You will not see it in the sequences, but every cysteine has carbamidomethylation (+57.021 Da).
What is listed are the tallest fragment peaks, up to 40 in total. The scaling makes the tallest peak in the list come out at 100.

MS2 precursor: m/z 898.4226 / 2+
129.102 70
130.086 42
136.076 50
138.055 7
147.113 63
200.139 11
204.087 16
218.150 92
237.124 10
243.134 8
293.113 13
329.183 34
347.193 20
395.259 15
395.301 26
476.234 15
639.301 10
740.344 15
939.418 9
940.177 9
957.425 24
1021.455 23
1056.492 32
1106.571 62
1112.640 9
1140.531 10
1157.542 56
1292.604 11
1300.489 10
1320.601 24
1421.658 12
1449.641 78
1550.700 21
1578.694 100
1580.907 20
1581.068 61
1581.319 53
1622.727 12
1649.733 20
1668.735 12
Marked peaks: 147.113 y1+, 218.150 y2+, 347.193 y3+, 476.234 y4+, 639.301 y5+, 740.344 y6+, 957.425 b8+, 1056.492 b9+, 1157.542 b10+, 1320.601 b11+, 1449.641 b12+, 1578.694 b13+, 1649.733 b14+, 129.102 y1-H2O+, 130.086 y1-NH3+, 200.139 y2-H2O+, 329.183 y3-H2O+, 939.418 b8-H2O+, 1140.531 b10-NH3+, 1292.604 a11+, 1421.658 a12+, 1550.700 a13+, 243.134 int(LE), 293.113 int(YE), 136.076 imm. Y
Putative peptide: ADLEEQRDVTYEEAK (99%)
Modifications: none
Elemental formula: C75H118N20O31
Calculated mass: 1794.8272 Da
Matched intensity: 71%
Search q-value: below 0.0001
Protein match: Ras-related protein Rab-14 (C4PY91)
Species: Schistosoma mansoni
Measured neutral mass: 1794.831 Da
Stretches of unproven order: A1-D8

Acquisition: Biological source: Schistosoma mansoni. Proteins were cut into peptides with trypsin.